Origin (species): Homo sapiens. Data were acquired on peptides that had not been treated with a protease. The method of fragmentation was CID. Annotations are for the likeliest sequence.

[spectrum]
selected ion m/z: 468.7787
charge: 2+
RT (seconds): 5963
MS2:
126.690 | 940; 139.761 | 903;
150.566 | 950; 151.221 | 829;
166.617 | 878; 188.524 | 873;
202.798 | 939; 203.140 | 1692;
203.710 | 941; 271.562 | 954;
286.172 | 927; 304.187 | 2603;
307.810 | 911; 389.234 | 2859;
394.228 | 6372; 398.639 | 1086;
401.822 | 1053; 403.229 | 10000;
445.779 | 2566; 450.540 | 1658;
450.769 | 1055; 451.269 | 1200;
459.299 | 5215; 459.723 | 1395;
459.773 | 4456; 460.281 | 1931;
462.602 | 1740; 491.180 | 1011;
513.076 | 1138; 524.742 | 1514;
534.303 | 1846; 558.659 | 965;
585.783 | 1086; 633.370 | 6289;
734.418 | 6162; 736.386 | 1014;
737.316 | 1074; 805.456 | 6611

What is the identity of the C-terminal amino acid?
Residue: leucine or isoleucine (L/I).

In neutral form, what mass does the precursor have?
M = (m/z − 1.00728) × 2 = 935.543 Da.

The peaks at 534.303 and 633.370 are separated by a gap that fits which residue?
Taking the difference yields 99.067, in agreement with valine (V), residue mass 99.068.

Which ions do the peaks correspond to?
m/z 203.140: y2
m/z 304.187: y3
m/z 534.303: b4
m/z 633.370: b5
m/z 734.418: b6
m/z 805.456: b7
m/z 403.229: b7 2+
m/z 286.172: y3-H2O
m/z 394.228: b7-H2O 2+
m/z 459.773: prec-H2O 2+

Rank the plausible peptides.
#1 TRYLVTAL (confidence 0.95)

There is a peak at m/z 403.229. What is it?
m/z 403.229: b7 2+, the first 7 residues (TRYLVTA), charge 2+.